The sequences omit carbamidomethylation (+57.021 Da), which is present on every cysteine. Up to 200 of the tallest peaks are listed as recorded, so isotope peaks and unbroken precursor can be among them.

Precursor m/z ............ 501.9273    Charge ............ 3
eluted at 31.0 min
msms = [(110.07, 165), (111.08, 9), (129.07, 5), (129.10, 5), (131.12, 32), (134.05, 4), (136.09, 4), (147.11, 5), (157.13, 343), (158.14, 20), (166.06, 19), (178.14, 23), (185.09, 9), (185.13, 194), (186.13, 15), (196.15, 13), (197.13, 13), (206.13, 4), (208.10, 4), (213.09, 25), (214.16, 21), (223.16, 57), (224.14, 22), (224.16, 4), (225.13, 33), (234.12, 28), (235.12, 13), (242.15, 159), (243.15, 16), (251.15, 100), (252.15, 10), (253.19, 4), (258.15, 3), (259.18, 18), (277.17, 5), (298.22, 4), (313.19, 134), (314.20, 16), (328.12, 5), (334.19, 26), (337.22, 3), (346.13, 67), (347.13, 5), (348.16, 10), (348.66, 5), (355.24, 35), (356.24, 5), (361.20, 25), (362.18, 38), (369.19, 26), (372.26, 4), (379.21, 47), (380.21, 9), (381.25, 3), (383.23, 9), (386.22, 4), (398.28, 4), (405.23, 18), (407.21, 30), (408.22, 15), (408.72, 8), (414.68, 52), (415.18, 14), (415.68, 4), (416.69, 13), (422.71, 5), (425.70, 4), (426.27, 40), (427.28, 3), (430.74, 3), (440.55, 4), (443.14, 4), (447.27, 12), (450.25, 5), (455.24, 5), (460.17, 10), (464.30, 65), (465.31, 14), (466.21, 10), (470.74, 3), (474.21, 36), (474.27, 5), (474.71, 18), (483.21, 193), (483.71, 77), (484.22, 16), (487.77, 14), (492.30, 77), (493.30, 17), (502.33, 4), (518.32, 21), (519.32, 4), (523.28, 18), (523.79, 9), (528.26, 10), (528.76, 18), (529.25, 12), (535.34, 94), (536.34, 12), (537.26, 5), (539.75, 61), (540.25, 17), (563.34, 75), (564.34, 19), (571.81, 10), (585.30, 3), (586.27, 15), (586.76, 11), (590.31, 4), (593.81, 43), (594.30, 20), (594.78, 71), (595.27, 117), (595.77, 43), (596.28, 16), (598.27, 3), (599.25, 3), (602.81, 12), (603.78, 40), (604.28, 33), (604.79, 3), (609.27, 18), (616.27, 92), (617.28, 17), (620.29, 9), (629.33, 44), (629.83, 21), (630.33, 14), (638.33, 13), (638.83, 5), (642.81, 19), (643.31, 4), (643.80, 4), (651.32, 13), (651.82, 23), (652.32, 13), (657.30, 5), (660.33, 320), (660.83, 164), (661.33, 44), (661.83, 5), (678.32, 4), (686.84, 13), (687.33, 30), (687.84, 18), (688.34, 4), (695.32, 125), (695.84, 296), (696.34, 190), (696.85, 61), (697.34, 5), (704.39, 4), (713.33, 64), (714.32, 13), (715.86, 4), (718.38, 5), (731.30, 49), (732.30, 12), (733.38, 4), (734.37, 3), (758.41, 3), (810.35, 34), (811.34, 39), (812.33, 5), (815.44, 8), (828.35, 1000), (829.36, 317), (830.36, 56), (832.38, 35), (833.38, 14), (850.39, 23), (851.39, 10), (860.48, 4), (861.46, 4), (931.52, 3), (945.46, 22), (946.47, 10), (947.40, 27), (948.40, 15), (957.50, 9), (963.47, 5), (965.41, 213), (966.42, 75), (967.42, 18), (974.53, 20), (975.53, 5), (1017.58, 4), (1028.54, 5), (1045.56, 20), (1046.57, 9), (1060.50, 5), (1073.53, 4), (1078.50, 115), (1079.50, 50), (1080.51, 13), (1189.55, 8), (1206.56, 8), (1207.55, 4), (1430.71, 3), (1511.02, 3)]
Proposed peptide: LALQLHPDRNPDD
Conf.: firm, 99%
Modifications: none; Chemical formula: C64H102N20O22; Precursor mass error: +8.2 ppm; Intensity explained: 80%; Bond coverage: 11 of 12; Protein: DnaJ homolog subfamily B member 11 (DNAJB11, Q9UBS4); Protein positions: 48-60; Precursor neutral mass: 1502.760 Da; Stretches of unproven order: P11-D12
Labelled peaks:
H immonium: 110.07
H immonium isotope: 111.08
y1+: 134.05
a2+: 157.13
a2+ isotope: 158.14
int. PD-CO: 185.09
b2+: 185.13
b2+ isotope: 186.13
int. PD: 213.09
int. LQ-CO: 214.16
int. LH-CO: 223.16
int. LH-CO isotope: 224.16
int. HP: 235.12
int. LQ: 242.15
int. LQ isotope: 243.15
int. LH: 251.15
int. LH isotope: 252.15
b3+: 298.22
int. ALQ: 313.19
int. ALQ isotope: 314.20
y3-H2O+: 328.12
y3+: 346.13
y3+ isotope: 347.13
int. LQL: 355.24
int. LQL isotope: 356.24
int. PDR: 369.19
int. QLH: 379.21
int. QLH isotope: 380.21
a4+: 398.28
y7++: 414.68
y7++ isotope: 415.18
y7++ 2nd isotope: 415.68
b4+: 426.27
b4+ isotope: 427.28
y4-NH3+: 443.14
y4+: 460.17
y8-H2O++: 474.21
y8-H2O++ isotope: 474.71
y8++: 483.21
y8++ isotope: 483.71
y8++ 2nd isotope: 484.22
int. LQLH: 492.30
int. LQLH isotope: 493.30
y9++: 539.75
y9++ isotope: 540.25
y10-H2O++: 594.78
y10-NH3++: 595.27
y10-NH3++ isotope: 595.77
y10-NH3++ 2nd isotope: 596.28
y10++: 603.78
y10++ isotope: 604.28
y10++ 2nd isotope: 604.79
y5+: 616.27
y5+ isotope: 617.28
y11-H2O++: 651.32
y11-NH3++: 651.82
y11-NH3++ isotope: 652.32
y11++: 660.33
y11++ isotope: 660.83
y11++ 2nd isotope: 661.33
y11++ 3rd isotope: 661.83
y12-H2O++: 686.84
y12-NH3++: 687.33
y12-NH3++ isotope: 687.84
y12-NH3++ 2nd isotope: 688.34
int. PDRNPD: 695.32
y12++: 695.84
y12++ isotope: 696.34
y12++ 2nd isotope: 696.85
y12++ 3rd isotope: 697.34
y6+: 731.30
y6+ isotope: 732.30
y7-H2O+: 810.35
y7-NH3+: 811.34
y7-NH3+ isotope: 812.33
y7+: 828.35
y7+ isotope: 829.36
y7+ 2nd isotope: 830.36
y8-H2O+: 947.40
y8-H2O+ isotope: 948.40
y8+: 965.41
y8+ isotope: 966.42
y8+ 2nd isotope: 967.42
y9-H2O+: 1060.50
y9+: 1078.50
y9+ isotope: 1079.50
y9+ 2nd isotope: 1080.51
y10+: 1206.56

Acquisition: The sample comes from Homo sapiens. Fragmentation method: HCD.